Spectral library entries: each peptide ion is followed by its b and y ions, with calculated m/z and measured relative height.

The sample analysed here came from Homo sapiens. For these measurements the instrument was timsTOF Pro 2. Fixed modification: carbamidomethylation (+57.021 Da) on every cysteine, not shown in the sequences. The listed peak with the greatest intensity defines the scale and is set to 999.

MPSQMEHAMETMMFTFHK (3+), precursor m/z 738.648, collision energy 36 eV
284.172 (592) (y2+);
421.170 (670) (b7++);
431.240 (318) (y3+);
444.191 (764) (b4+);
456.689 (463) (b8++);
532.288 (575) (y4+);
575.232 (580) (b5+);
586.730 (837) (b10++);
637.254 (664) (b11++);
679.356 (480) (y5+);
704.274 (647) (b6+);
755.836 (938) (y12++);
810.397 (413) (y6+);
841.333 (999) (b7+);
885.877 (514) (y14++);
892.353 (580) (b15++);
912.370 (675) (b8+);
941.437 (419) (y7+);
993.422 (899) (y16++);
1041.949 (887) (y17++);
1042.485 (608) (y8+);
1171.527 (642) (y9+);
1172.453 (335) (b10+);
1273.501 (603) (b11+);
1302.568 (363) (y10+)

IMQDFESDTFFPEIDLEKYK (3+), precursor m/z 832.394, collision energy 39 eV
245.132 (311) (b2+);
438.271 (408) (y3+);
488.217 (539) (b4+);
567.314 (159) (y4+);
567.806 (401) (y9++);
641.340 (826) (y10++);
714.874 (373) (y11++);
795.425 (380) (y6+);
822.911 (221) (y13++);
866.427 (290) (y14++);
908.509 (118) (y7+);
1004.483 (567) (y16++);
1037.551 (252) (y8+);
1061.996 (999) (y17++);
1093.504 (415) (b18++);
1126.026 (387) (y18++);
1134.604 (263) (y9+);
1191.546 (439) (y19++);
1214.503 (162) (b10+);
1281.672 (252) (y10+);
1361.572 (287) (b11+)

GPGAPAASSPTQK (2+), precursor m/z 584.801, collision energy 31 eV
609.299 (734) (b8+);
647.336 (939) (y6+);
696.331 (628) (b9+);
718.373 (424) (y7+);
789.410 (689) (y8+);
886.463 (999) (y9+);
894.432 (515) (b11+)

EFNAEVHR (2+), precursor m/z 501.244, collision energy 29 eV
277.118 (318) (b2+);
312.178 (175) (y2+);
391.161 (272) (b3+);
411.246 (593) (y3+);
462.198 (421) (b4+);
540.289 (885) (y4+);
591.241 (178) (b5+);
611.326 (798) (y5+);
690.309 (234) (b6+);
725.369 (999) (y6+);
827.368 (237) (b7+);
872.437 (158) (y7+)